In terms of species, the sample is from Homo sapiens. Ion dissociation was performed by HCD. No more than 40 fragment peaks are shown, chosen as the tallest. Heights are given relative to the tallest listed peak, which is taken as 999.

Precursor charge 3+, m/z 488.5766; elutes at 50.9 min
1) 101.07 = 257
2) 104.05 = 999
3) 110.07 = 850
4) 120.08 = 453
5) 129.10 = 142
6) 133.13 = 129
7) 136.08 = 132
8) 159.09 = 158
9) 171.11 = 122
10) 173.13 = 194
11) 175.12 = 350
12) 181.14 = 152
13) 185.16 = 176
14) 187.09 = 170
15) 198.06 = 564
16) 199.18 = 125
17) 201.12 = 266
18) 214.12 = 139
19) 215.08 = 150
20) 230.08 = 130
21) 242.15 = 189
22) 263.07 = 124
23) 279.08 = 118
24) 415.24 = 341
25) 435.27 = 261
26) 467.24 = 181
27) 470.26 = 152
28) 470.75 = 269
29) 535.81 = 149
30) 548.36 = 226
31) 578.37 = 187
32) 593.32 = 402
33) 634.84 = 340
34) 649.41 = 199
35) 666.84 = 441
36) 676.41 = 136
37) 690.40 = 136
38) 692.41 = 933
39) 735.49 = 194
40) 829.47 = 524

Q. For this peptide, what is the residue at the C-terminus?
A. R, that is, arginine.

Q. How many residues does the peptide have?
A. It contains 12 residues.

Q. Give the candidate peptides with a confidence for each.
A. MM(ox)DLQHGSLFLR 0.95 or M(ox)MDLQHGSLFLR 0.05

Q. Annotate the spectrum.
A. 101.07 [imm Q], 104.05 [imm M], 110.07 [imm H], 120.08 [imm F], 173.13 [internal SL-CO], 175.12 [y(1)], 201.12 [internal SL], 215.08 [b(2)-CH4SO], 242.15 [internal LQ], 263.07 [internal M(ox)D], 279.08 [b(2)], 415.24 [y(7)²⁺], 435.27 [y(3)], 467.24 [parent-CH4SO³⁺], 470.26 [y(8)-H2O²⁺], 470.75 [y(8)-NH3²⁺], 535.81 [y(9)²⁺], 548.36 [y(4)], 593.32 [y(10)²⁺], 634.84 [y(11)-CH4SO²⁺], 666.84 [y(11)²⁺], 692.41 [y(6)], 829.47 [y(7)]

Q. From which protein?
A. L-lactate dehydrogenase A chain (LDHA, P00338), residues 62 to 73.

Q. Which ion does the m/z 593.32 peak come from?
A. At m/z 593.32 the ion is y(10)²⁺, which denotes the last 10 residues (DLQHGSLFLR), charge 2+.

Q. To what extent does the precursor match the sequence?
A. theoretical_mz=488.5760; error=+1.3 ppm.

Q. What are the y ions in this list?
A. y1, y3, y4, y6, y7, y9, y10 and y11.